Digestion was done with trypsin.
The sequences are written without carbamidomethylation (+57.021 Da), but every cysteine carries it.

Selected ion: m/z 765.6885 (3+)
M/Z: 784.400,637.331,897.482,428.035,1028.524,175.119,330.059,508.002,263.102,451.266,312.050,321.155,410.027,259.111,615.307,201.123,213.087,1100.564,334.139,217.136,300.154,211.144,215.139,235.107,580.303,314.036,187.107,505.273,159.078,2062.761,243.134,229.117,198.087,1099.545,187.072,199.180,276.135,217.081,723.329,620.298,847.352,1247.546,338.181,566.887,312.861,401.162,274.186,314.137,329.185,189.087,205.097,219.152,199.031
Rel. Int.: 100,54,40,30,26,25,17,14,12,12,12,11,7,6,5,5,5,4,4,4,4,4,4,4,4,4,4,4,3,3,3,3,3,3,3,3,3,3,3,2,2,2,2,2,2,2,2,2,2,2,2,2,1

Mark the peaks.
175.119 is y1 +R | 338.181 is y2 +Y | 451.266 is y3 +L | 580.303 is y4 +E | 637.331 is y5 +G | 784.400 is y6 +F | 897.482 is y7 +I | 1028.524 is y8 +M | 263.102 is b2 +FD | 321.155 is y2-NH3 | 620.298 is y5-NH3 | 847.352 is b8-H2O | 235.107 is a2 | 159.078 is AS internal | 187.072 is DA internal | 189.087 is ST internal | 201.123 is LS internal | 205.097 is FG internal | 215.139 is EL-CO internal | 217.081 is SE internal | 229.117 is DL internal | 243.134 is EL internal | 300.154 is GEL internal | 334.139 is FGE internal

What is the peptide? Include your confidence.
FDLSEDASTETAMIFGELYR
Reliability: 99%

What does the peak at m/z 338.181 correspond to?
m/z 338.181: y2, the last 2 residues (YR), charge 1+.

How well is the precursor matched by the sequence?
Computed m/z 765.6877, giving +1.0 ppm error.

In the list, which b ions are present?
b2.